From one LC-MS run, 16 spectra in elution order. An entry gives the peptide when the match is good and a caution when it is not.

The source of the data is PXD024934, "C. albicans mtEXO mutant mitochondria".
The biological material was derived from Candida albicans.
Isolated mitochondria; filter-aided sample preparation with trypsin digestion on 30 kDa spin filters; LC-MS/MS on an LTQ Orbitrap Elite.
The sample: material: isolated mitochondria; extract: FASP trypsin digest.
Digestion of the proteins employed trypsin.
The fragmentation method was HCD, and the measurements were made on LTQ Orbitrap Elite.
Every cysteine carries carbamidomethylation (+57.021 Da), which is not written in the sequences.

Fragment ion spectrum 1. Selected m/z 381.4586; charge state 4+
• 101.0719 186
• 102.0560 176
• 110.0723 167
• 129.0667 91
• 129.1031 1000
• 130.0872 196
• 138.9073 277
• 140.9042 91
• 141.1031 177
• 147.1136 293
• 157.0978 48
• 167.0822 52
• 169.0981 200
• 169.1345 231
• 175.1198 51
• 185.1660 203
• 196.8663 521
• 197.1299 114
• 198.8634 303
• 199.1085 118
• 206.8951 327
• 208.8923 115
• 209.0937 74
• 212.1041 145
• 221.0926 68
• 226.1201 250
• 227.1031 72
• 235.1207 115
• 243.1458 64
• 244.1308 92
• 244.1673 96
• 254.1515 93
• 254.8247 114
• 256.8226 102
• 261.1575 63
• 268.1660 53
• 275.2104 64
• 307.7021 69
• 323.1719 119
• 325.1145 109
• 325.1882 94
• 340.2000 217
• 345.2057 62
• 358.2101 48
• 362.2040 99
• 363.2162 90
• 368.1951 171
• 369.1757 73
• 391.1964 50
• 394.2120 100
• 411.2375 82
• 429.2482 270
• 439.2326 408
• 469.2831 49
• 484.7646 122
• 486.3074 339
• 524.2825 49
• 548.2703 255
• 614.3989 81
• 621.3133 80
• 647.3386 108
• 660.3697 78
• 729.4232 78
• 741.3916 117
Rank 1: APVGNPEGADKPNKK as its M+1 isotope
Reliability: high, 99%
Peak annotations: 147.1136 = y1, 275.2104 = y2, 486.3074 = y4, 614.3989 = y5, 307.7021 = y5(2+), 729.4232 = y6, 429.2482 = y8(2+), 169.0981 = b2, 268.1660 = b3, 325.1882 = b4, 439.2326 = b5, 129.1031 = y1-H2O, 130.0872 = y1-NH3, 469.2831 = y4-NH3, 484.7646 = y9-H2O(2+), 141.1031 = a2, 411.2375 = a5, 254.1515 = PVG internal, 340.2000 = KPN internal, 368.1951 = PVGN internal, 102.0560 = Imm-E

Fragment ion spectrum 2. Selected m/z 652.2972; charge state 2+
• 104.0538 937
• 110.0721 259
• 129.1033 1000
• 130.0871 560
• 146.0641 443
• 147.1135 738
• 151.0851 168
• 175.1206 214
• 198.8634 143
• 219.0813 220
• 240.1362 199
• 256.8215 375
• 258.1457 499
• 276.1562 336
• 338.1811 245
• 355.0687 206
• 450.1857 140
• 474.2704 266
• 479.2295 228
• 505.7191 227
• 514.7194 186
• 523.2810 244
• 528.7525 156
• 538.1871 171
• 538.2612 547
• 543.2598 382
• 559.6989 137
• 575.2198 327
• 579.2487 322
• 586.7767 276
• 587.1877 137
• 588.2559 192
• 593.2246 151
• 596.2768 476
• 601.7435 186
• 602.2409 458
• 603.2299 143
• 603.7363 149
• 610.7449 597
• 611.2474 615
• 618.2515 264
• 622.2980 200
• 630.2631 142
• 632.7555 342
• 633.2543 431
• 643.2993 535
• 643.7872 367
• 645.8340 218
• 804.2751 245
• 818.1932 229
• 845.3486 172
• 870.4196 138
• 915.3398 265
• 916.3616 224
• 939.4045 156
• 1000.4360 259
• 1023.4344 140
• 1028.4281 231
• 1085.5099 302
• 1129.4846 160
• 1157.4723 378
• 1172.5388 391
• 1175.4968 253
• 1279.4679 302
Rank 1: MSSQDESKLEK, carrying a sodium ion in place of a proton (+21.982 Da) at an undetermined site
Reliability: fairly high, 90%
Peak annotations: 147.1135 = y1, 276.1562 = y2, 870.4196 = y7, 1085.5099 = y9, 543.2598 = y9(2+), 1172.5388 = y10, 586.7767 = y10(2+), 219.0813 = b2, 915.3398 = b8, 1028.4281 = b9, 514.7194 = b9(2+), 1157.4723 = b10, 579.2487 = b10(2+), 129.1033 = y1-H2O, 130.0871 = y1-NH3, 258.1457 = y2-H2O, 505.7191 = b9-H2O(2+), 1000.4360 = a9, 1129.4846 = a10, 643.2993 = parent-H2O(2+), 643.7872 = parent-NH3(2+), 104.0538 = Imm-M

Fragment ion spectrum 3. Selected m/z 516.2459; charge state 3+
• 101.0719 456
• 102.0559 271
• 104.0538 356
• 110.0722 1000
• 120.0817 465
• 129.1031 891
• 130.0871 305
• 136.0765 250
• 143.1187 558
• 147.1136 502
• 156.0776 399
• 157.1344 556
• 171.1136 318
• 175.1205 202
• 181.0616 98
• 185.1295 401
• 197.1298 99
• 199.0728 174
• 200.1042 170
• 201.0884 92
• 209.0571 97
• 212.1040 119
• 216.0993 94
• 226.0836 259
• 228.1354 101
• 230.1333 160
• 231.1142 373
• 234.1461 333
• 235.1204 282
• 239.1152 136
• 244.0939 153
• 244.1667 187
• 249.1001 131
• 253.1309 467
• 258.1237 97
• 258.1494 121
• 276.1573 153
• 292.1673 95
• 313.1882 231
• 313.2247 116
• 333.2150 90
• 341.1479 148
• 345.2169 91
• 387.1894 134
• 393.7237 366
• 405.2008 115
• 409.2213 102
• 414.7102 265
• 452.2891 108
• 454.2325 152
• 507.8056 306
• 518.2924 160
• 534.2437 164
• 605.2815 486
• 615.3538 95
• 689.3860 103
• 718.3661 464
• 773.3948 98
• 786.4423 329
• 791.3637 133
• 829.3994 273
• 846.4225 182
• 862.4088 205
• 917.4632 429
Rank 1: QFMETHTQYKPH
Reliability: low, 45%
Next best: anything else, low, 55%
Peak annotations: 156.0776 = y1, 253.1309 = y2, 773.3948 = y6, 235.1204 = y2-H2O, 258.1237 = b2-H2O, 101.0719 = a1, 102.0559 = Imm-E, 104.0538 = Imm-M, 110.0722 = Imm-H, 120.0817 = Imm-F, 136.0765 = Imm-Y

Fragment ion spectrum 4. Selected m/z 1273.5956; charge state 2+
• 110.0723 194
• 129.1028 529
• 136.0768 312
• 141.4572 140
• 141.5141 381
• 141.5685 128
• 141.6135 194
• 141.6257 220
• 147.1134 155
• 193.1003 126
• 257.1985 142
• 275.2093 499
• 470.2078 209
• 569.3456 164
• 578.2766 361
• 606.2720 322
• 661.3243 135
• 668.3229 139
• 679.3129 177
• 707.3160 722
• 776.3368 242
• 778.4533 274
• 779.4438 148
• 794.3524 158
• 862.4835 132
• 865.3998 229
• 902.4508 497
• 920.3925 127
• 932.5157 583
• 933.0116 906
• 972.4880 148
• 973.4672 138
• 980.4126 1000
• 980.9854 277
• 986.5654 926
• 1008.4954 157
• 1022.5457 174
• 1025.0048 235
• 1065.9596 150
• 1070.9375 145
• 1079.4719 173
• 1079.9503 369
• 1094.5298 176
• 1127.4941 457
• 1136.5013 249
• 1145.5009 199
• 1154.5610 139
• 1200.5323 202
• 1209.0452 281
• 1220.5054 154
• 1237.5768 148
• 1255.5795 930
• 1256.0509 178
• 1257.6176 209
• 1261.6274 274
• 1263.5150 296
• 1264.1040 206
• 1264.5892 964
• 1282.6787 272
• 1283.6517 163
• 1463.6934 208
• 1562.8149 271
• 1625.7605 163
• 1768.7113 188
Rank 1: GYGGYSPTHNNDKFNDENFIKK as its M+1 isotope
Reliability: medium, 70%
Next best: GYGGYSPTHNNDKFN[Deamidated]DENFIKK, very low, 10%; anything else, very low, 20%
Peak annotations for the leading candidate: 147.1134 = y1, 275.2093 = y2, 778.4533 = y6, 1154.5610 = y9, 1282.6787 = y10, 1625.7605 = y13, 980.9854 = y16(2+), 920.3925 = b9, 1263.5150 = b12, 129.1028 = y1-H2O, 257.1985 = y2-H2O, 1070.9375 = b19-NH3(2+), 1127.4941 = b20-NH3(2+), 193.1003 = a2, 1264.1040 = parent-H2O(2+), 1264.5892 = parent-NH3(2+), 110.0723 = Imm-H, 136.0768 = Imm-Y

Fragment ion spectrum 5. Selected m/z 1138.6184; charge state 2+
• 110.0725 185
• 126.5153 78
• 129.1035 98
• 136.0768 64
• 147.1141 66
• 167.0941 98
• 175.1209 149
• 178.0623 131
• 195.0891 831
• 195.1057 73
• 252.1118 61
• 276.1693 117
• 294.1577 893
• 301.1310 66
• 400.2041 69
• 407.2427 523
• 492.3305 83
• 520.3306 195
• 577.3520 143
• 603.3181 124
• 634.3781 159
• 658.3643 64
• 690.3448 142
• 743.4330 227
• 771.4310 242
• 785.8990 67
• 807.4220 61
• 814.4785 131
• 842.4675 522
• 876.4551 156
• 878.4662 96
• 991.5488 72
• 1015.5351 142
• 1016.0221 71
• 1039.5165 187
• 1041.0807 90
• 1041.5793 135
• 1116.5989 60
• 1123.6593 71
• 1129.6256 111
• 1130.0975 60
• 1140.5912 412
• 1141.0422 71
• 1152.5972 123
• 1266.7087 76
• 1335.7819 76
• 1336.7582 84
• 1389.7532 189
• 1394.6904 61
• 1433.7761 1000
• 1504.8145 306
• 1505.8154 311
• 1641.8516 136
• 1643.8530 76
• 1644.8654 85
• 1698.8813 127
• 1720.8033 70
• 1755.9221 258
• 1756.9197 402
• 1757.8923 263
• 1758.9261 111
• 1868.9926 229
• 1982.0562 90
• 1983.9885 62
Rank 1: GHVLLGGHAPALIYSVSPTETR as its M+1 isotope
Reliability: high, 99%
Peak annotations: 175.1209 = y1, 276.1693 = y2, 603.3181 = y5, 690.3448 = y6, 876.4551 = y8, 1039.5165 = y9, 1152.5972 = y10, 1433.7761 = y13, 1504.8145 = y14, 1641.8516 = y15, 1698.8813 = y16, 1755.9221 = y17, 878.4662 = y17(2+), 1868.9926 = y18, 1982.0562 = y19, 991.5488 = y19(2+), 1041.0807 = y20(2+), 195.0891 = b2, 294.1577 = b3, 407.2427 = b4, 520.3306 = b5, 577.3520 = b6, 634.3781 = b7, 771.4310 = b8, 842.4675 = b9, 1123.6593 = b12, 167.0941 = a2, 492.3305 = a5, 743.4330 = a8, 814.4785 = a9, 1129.6256 = parent-NH3(2+), 252.1118 = GGH internal, 110.0725 = Imm-H, 136.0768 = Imm-Y, 1041.5793 = y20(2+) 13C, 1505.8154 = y14 13C, 1756.9197 = y17 13C

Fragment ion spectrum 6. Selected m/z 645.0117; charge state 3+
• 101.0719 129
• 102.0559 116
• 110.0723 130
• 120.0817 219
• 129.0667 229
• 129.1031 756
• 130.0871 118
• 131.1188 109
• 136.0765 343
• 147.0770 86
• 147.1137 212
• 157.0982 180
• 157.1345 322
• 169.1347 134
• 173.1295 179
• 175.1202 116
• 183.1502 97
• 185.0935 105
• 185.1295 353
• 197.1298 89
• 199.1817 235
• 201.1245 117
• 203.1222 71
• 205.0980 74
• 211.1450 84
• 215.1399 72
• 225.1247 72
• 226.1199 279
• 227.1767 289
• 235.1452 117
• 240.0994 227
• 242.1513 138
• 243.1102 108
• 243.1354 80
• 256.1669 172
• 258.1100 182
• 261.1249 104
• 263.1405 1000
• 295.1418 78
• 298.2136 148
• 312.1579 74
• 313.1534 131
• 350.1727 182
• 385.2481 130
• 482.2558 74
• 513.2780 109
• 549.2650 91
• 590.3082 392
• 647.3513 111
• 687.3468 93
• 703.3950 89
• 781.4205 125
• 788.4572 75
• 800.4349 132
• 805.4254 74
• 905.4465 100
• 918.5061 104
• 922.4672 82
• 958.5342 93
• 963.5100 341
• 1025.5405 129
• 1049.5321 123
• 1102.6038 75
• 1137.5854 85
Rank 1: EQLPSQLTLHTLYSSSK as its M+1 isotope
Reliability: medium, 65%
Next best: anything else, very low, 35%
Peak annotations: 147.1137 = y1, 922.4672 = y8, 781.4205 = y14(2+), 258.1100 = b2, 129.1031 = y1-H2O, 130.0871 = y1-NH3, 905.4465 = y8-NH3, 240.0994 = b2-H2O, 102.0559 = a1, 101.0719 = Imm-Q, 110.0723 = Imm-H, 136.0765 = Imm-Y

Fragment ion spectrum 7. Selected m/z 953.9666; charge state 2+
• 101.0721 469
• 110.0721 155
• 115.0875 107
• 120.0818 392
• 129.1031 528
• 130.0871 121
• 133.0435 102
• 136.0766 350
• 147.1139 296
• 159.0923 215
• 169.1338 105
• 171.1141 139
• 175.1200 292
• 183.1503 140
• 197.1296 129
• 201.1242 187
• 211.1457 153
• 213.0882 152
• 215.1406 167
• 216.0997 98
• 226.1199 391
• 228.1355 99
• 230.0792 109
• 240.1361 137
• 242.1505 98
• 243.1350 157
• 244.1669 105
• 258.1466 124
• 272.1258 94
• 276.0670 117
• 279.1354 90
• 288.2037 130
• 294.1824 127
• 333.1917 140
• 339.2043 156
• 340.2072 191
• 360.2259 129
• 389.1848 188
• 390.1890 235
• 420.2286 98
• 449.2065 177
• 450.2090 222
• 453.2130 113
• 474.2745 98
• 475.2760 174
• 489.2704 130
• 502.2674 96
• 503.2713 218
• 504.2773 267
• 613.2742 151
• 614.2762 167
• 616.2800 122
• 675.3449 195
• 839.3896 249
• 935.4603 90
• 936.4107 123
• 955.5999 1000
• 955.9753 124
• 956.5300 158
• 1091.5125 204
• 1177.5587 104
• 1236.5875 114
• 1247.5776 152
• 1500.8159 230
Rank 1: CDLNLIIQGNNENNFK as its M+1 isotope
Reliability: medium, 65%
Next best: anything else, very low, 35%
Peak annotations: 147.1139 = y1, 294.1824 = y2, 936.4107 = y8, 1177.5587 = y10, 276.0670 = b2, 616.2800 = b5, 129.1031 = y1-H2O, 130.0871 = y1-NH3, 133.0435 = a1, 101.0721 = Imm-Q, 120.0818 = Imm-F

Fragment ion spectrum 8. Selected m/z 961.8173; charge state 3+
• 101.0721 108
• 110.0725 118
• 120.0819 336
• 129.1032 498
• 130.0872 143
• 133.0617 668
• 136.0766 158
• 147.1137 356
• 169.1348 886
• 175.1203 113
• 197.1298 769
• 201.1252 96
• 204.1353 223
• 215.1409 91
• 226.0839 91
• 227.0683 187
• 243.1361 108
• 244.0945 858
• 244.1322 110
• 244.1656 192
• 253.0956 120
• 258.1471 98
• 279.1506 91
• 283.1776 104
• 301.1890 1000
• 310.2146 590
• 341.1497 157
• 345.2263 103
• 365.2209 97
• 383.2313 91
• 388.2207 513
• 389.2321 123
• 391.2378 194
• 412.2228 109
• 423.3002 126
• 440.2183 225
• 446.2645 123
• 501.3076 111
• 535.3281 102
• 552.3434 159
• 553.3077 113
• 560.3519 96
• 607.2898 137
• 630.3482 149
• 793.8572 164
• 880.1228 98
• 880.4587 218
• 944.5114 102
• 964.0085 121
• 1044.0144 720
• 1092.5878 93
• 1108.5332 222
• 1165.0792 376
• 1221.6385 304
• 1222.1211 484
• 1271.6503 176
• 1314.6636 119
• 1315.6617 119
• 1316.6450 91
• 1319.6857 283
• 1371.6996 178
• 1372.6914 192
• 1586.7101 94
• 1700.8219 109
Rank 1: DQPVLLEPSSAHRDEDYSVIEISPGK as its M+2 isotope
Reliability: high, 99%
Peak annotations: 147.1137 = y1, 204.1353 = y2, 301.1890 = y3, 388.2207 = y4, 501.3076 = y5, 630.3482 = y6, 1092.5878 = y10, 1044.0144 = y19(2+), 1108.5332 = y20(2+), 1165.0792 = y21(2+), 1319.6857 = y24(2+), 880.1228 = y24(3+), 244.0945 = b2, 341.1497 = b3, 440.2183 = b4, 553.3077 = b5, 129.1032 = y1-H2O, 130.0872 = y1-NH3, 283.1776 = y3-H2O, 226.0839 = b2-H2O, 227.0683 = b2-NH3, 412.2228 = a4, 169.1348 = PV-CO internal, 197.1298 = PV internal, 201.1252 = IS internal, 215.1409 = LE-CO internal, 243.1361 = LE internal, 310.2146 = PVL internal, 423.3002 = PVLL internal, 552.3434 = PVLLE internal, 101.0721 = Imm-Q, 110.0725 = Imm-H, 136.0766 = Imm-Y, 880.4587 = y24(3+) 13C

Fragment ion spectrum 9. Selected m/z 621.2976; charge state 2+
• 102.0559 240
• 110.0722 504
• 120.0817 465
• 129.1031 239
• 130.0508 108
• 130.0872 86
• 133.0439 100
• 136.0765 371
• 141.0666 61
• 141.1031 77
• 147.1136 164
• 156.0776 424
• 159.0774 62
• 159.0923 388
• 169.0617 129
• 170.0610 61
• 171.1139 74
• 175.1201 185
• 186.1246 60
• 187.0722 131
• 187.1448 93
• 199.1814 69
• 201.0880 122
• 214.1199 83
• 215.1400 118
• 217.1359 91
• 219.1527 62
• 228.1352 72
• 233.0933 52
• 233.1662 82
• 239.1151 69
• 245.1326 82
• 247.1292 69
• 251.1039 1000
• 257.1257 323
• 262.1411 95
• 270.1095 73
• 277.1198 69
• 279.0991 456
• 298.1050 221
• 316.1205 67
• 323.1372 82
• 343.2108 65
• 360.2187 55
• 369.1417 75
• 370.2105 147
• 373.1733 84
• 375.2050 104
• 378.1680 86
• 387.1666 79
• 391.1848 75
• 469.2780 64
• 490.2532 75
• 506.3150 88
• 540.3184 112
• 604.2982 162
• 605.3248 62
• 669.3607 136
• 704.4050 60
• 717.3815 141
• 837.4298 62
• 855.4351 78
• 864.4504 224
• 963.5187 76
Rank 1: EGEAWEAVLTH
Reliability: high, 99%
Peak annotations: 156.0776 = y1, 257.1257 = y2, 370.2105 = y3, 469.2780 = y4, 540.3184 = y5, 669.3607 = y6, 855.4351 = y7, 187.0722 = b2, 239.1151 = y2-H2O, 837.4298 = y7-H2O, 169.0617 = b2-H2O, 298.1050 = b3-H2O, 369.1417 = b4-H2O, 102.0559 = a1, 159.0774 = a2, 387.1666 = EAW internal, 110.0722 = Imm-H, 159.0923 = Imm-W

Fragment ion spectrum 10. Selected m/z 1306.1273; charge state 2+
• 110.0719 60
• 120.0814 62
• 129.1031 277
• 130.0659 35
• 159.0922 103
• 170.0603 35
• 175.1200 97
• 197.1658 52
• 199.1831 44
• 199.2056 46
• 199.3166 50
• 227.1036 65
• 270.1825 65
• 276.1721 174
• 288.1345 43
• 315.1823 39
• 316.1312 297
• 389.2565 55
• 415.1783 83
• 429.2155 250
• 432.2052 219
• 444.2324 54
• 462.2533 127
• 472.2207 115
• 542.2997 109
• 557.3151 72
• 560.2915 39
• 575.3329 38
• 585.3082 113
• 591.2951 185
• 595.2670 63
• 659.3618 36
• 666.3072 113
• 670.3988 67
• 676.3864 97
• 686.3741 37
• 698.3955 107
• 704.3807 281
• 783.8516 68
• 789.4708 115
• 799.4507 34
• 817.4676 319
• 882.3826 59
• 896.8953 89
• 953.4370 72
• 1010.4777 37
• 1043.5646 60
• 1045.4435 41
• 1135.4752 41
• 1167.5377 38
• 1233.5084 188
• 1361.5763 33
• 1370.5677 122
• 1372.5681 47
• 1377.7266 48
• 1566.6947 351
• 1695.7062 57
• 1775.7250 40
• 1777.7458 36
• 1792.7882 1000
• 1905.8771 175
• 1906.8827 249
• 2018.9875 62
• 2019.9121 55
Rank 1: FKWEILPEPVHGMYSEAYPCR as its M+2 isotope
Reliability: high, 99%
Peak annotations: 175.1200 = y1, 432.2052 = y3, 595.2670 = y4, 666.3072 = y5, 882.3826 = y7, 1045.4435 = y8, 1233.5084 = y10, 1370.5677 = y11, 1566.6947 = y13, 783.8516 = y13(2+), 1792.7882 = y15, 896.8953 = y15(2+), 1905.8771 = y16, 953.4370 = y16(2+), 1167.5377 = y19(2+), 276.1721 = b2, 462.2533 = b3, 591.2951 = b4, 704.3807 = b5, 817.4676 = b6, 1043.5646 = b8, 415.1783 = y3-NH3, 686.3741 = b5-H2O, 799.4507 = b6-H2O, 676.3864 = a5, 789.4708 = a6, 227.1036 = PE internal, 288.1345 = WE-CO internal, 315.1823 = KW internal, 316.1312 = WE internal, 429.2155 = WEI internal, 542.2997 = WEIL internal, 557.3151 = KWEI internal, 110.0719 = Imm-H, 120.0814 = Imm-F, 159.0922 = Imm-W, 1906.8827 = y16 13C

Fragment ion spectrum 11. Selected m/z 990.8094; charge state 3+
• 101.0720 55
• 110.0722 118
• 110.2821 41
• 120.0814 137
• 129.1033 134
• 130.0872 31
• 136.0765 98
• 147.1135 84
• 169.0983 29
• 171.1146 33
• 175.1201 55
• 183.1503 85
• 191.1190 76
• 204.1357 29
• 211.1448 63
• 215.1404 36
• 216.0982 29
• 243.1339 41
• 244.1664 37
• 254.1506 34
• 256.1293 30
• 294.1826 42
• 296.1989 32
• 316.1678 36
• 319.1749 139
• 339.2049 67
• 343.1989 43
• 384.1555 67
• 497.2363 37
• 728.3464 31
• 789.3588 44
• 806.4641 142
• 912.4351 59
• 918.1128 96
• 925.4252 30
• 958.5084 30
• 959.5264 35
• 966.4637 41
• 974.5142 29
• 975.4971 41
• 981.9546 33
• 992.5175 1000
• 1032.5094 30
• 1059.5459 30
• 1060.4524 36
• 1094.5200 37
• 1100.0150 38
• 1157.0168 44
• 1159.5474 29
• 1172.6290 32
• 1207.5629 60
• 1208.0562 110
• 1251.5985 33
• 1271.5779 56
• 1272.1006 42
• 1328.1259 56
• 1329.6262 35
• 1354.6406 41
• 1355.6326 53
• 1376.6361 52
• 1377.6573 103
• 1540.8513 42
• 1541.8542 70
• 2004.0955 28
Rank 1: AFPLQTNLEEIHGGSPYGAGTFAGVDGSR and a sodium ion in place of a proton (+21.982 Da), position not fixed by the fragments
Reliability: low, 40%
Next best: anything else, low, 60%
Peak annotations: 175.1201 = y1, 319.1749 = y3, 966.4637 = y10, 1094.5200 = y12, 1354.6406 = y14, 1100.0150 = y22(2+), 1157.0168 = y23(2+), 1207.5629 = y24(2+), 1271.5779 = y25(2+), 1328.1259 = y26(2+), 1376.6361 = y27(2+), 316.1678 = b3, 728.3464 = b13-NH3(2+), 191.1190 = a2, 339.2049 = PLQ internal, 343.1989 = LQT internal, 101.0720 = Imm-Q, 110.0722 = Imm-H, 120.0814 = Imm-F, 136.0765 = Imm-Y, 1208.0562 = y24(2+) 13C, 1355.6326 = y14 13C

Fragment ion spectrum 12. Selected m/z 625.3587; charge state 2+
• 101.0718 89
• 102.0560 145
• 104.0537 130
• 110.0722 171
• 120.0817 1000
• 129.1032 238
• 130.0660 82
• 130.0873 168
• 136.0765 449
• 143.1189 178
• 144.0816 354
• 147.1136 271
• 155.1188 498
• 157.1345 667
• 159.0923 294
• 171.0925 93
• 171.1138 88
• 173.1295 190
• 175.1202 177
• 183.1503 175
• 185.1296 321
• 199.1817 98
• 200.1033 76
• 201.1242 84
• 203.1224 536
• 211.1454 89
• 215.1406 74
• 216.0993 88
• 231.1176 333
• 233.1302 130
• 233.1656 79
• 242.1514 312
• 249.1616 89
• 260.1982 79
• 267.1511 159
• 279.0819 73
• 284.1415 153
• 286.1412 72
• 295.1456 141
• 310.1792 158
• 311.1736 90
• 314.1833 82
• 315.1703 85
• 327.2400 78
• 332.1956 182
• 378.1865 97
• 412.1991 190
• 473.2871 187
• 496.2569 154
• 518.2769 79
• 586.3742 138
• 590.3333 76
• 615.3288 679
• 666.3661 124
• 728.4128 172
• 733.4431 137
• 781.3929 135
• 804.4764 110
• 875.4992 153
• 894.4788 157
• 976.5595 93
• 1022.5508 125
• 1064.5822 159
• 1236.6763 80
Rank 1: ALGLLDGLWYK as its M+1 isotope
Reliability: high, 99%
Peak annotations: 147.1136 = y1, 310.1792 = y2, 496.2569 = y3, 666.3661 = y5, 781.3929 = y6, 894.4788 = y7, 1064.5822 = y9, 185.1296 = b2, 242.1514 = b3, 129.1032 = y1-H2O, 130.0873 = y1-NH3, 157.1345 = a2, 286.1412 = LDG internal, 136.0765 = Imm-Y, 159.0923 = Imm-W

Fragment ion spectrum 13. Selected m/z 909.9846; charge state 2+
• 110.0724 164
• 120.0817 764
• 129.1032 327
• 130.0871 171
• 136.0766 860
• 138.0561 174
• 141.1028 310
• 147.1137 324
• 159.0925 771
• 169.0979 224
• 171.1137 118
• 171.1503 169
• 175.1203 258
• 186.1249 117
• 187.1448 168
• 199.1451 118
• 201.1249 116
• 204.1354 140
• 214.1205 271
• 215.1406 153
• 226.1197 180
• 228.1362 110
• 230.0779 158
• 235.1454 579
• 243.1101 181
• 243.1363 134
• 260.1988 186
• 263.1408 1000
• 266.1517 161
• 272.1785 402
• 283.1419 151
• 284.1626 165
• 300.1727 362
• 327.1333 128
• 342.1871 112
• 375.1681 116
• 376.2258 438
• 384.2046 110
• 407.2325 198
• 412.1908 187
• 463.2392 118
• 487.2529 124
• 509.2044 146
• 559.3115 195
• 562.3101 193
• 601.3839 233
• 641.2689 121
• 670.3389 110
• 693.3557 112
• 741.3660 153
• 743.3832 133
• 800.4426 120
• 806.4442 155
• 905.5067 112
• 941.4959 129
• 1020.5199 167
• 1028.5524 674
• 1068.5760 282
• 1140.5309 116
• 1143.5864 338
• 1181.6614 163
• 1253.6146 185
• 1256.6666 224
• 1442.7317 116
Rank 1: VYLWIDPDTNPMLLK as its M+1 isotope
Reliability: high, 99%
Peak annotations: 147.1137 = y1, 260.1988 = y2, 601.3839 = y5, 1028.5524 = y9, 1143.5864 = y10, 1256.6666 = y11, 263.1408 = b2, 376.2258 = b3, 562.3101 = b4, 129.1032 = y1-H2O, 130.0871 = y1-NH3, 235.1454 = a2, 272.1785 = LW-CO internal, 300.1727 = LW internal, 342.1871 = PML internal, 463.2392 = YLW internal, 136.0766 = Imm-Y, 159.0925 = Imm-W

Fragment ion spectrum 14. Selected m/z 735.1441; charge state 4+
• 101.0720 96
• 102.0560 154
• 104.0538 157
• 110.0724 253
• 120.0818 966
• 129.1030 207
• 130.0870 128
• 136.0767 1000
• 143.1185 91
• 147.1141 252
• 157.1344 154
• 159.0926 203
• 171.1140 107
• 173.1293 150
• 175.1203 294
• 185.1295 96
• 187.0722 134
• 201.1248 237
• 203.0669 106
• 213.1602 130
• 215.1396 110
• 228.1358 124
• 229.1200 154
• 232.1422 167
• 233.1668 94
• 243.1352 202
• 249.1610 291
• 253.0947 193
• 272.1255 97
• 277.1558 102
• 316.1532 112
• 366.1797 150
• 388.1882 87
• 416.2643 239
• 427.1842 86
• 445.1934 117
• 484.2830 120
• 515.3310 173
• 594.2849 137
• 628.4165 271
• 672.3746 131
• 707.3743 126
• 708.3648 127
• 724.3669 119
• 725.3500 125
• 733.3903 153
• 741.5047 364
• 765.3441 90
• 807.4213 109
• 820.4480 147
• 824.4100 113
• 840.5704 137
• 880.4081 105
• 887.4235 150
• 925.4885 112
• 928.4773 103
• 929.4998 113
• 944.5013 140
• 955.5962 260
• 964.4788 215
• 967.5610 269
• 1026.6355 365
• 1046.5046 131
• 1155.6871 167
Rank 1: DHLIDLIFLDTLYHFPQTHELVQK as its M+2 isotope
Reliability: medium, 80%
Next best: anything else, very low, 20%
Peak annotations: 147.1141 = y1, 928.4773 = y15(2+), 253.0947 = b2, 366.1797 = b3, 594.2849 = b5, 707.3743 = b6, 820.4480 = b7, 129.1030 = y1-H2O, 130.0870 = y1-NH3, 101.0720 = Imm-Q, 102.0560 = Imm-E, 110.0724 = Imm-H, 120.0818 = Imm-F, 136.0767 = Imm-Y

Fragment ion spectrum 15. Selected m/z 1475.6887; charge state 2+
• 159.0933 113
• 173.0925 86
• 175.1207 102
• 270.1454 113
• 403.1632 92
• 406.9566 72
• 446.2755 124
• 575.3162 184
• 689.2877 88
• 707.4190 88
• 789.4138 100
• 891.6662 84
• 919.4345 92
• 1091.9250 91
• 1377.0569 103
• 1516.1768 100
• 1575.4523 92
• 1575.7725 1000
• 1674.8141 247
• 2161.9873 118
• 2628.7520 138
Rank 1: GSSWEAAVEDGWVPGENLFEVDEAISR as its M+1 isotope
Reliability: fairly high, 90%
Peak annotations: 175.1207 = y1, 446.2755 = y4, 575.3162 = y5, 789.4138 = y7, 1575.7725 = y14, 1674.8141 = y15, 2161.9873 = y19, 689.2877 = b7, 403.1632 = SWE internal, 159.0933 = Imm-W

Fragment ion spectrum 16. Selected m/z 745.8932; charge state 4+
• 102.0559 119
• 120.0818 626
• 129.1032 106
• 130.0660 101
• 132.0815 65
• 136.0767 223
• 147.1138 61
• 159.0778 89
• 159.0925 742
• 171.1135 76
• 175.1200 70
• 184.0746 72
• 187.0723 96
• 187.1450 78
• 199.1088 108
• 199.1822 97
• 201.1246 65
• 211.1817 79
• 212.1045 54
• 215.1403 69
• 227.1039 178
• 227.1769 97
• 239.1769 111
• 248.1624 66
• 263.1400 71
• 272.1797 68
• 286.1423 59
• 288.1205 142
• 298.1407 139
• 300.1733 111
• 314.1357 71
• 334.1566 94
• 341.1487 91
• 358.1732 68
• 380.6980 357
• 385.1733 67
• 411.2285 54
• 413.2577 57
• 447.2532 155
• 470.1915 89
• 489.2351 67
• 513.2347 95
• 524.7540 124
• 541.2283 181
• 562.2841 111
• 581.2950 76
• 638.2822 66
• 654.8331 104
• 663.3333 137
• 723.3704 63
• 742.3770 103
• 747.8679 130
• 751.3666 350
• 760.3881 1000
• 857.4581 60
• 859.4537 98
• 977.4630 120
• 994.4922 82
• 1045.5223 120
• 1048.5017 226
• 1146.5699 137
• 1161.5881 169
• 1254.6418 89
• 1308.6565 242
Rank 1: APGGEEPLPEALFWLLLTGEVPTDAQTK as its M+1 isotope
Reliability: high, 98%
Peak annotations: 147.1138 = y1, 248.1624 = y2, 562.2841 = y5, 663.3333 = y6, 760.3881 = y7, 380.6980 = y7(2+), 859.4537 = y8, 1045.5223 = y10, 1146.5699 = y11, 541.2283 = b6, 638.2822 = b7, 751.3666 = b8, 977.4630 = b10, 1048.5017 = b11, 1161.5881 = b12, 1308.6565 = b13, 129.1032 = y1-H2O, 742.3770 = y7-H2O, 513.2347 = a6, 723.3704 = a8, 159.0778 = TG internal, 171.1135 = PT-CO internal, 187.0723 = GE internal, 187.1450 = LT-CO internal, 199.1088 = PT internal, 199.1822 = LL-CO internal, 212.1045 = PGG internal, 215.1403 = LT internal, 227.1039 = EP internal, 227.1769 = LL internal, 272.1797 = WL-CO internal, 286.1423 = GEV internal, 288.1205 = TGE internal, 298.1407 = PEA internal, 300.1733 = WL internal, 314.1357 = PTD internal, 334.1566 = FW internal, 341.1487 = PGGE internal, 385.1733 = PTDA internal, 411.2285 = LPEA internal, 413.2577 = WLL internal, 470.1915 = PGGEE internal, 102.0559 = Imm-E, 120.0818 = Imm-F, 159.0925 = Imm-W